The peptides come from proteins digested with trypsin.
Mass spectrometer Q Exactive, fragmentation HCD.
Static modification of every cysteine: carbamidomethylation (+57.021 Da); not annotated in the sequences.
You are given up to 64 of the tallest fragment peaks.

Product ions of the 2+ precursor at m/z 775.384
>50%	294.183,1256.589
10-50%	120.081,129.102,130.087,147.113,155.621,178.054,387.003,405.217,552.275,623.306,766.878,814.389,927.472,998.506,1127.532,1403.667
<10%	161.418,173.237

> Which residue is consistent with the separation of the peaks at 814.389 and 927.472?
The residue mass of leucine or isoleucine (L/I) is 113.084, which matches the gap of 113.083.

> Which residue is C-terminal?
Lysine, K.

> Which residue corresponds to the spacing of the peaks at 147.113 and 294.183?
The spacing of 147.070 matches phenylalanine (F), whose residue mass is 147.068.

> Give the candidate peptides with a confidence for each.
SNAQRQEIAQ(+0.98)EFK (very strong, 99%)

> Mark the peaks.
| m/z | ion |
|---|---|
| 120.081 | Imm-F |
| 129.102 | y1-H2O |
| 130.087 | y1-NH3 |
| 147.113 | y1 |
| 294.183 | y2 |
| 405.217 | y3-H2O |
| 552.275 | y4 |
| 623.306 | y5 |
| 766.878 | precursor-NH3++ |
| 814.389 | b7 |
| 927.472 | b8 |
| 998.506 | b9 |
| 1127.532 | b10 |
| 1256.589 | b11 |
| 1403.667 | b12 |